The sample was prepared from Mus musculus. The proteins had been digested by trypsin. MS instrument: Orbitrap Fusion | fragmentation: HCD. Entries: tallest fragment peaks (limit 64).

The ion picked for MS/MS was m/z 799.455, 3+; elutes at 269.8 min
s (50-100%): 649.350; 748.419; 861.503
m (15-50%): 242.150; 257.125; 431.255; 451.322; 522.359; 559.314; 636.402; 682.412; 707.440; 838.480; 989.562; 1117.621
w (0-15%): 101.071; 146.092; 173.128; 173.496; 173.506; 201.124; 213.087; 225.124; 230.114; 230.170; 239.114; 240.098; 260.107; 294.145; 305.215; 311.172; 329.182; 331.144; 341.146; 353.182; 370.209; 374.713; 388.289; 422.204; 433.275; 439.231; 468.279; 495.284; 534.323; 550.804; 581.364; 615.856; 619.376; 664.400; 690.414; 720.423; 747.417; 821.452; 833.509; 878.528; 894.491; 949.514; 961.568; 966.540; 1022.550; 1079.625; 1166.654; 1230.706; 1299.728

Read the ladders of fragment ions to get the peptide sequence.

The uncharged mass of the precursor at m/z 799.455 (3+) is 2395.343 Da.

y series, C-terminal residue first, counted from water plus a proton (19.018):
y1 451.322: +432.304 = K(+304.21)
y2 522.359: +71.037 = A
y3 636.402: +114.043 = N
y4 707.440: +71.038 = A
y5 838.480: +131.040 = M
y6 966.540: +128.060 = Q
y7 1079.625: +113.085 = L/I
y8 1166.654: +87.029 = S
Beyond the last y ion, up to the whole peptide (MH+): 1229.70 = an unread stretch

b ions: N-terminus first, starting mass one proton (1.007):
b1 433.275: +432.268 = Q with the terminal +304.21
b2 534.323: +101.048 = T
b3 649.350: +115.027 = D
b4 748.419: +99.069 = V
b5 861.503: +113.084 = L/I
b6 989.562: +128.059 = Q
b7 1117.621: +128.059 = Q
b8 1230.706: +113.085 = L/I

Match: (tmtpro)-QTDVLQQLSIQMANAK(tmtpro), calculated mass 2395.339 Da. Telling L from I takes more than these masses.

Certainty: very strong, 99%
Assignments: 101.071 -> Q immonium, 173.128 -> int. LS-CO, 201.124 -> int. LS, 242.150 -> int. LQ, 257.125 -> int. QQ, 260.107 -> int. QM, 305.215 -> cleaved tag, 311.172 -> int. QLS-H2O, 329.182 -> int. QLS, 331.144 -> int. QMA, 370.209 -> int. LQQ, 433.275 -> b1+, 451.322 -> y1+, 522.359 -> y2+, 534.323 -> b2+, 619.376 -> y3-NH3+, 636.402 -> y3+, 649.350 -> b3+, 690.414 -> y4-NH3+, 707.440 -> y4+, 720.423 -> a4+, 748.419 -> b4+, 821.452 -> y5-NH3+, 833.509 -> a5+, 838.480 -> y5+, 861.503 -> b5+, 949.514 -> y6-NH3+, 961.568 -> a6+, 966.540 -> y6+, 989.562 -> b6+, 1079.625 -> y7+, 1117.621 -> b7+, 1166.654 -> y8+, 1230.706 -> b8+, 1299.728 -> b9-H2O+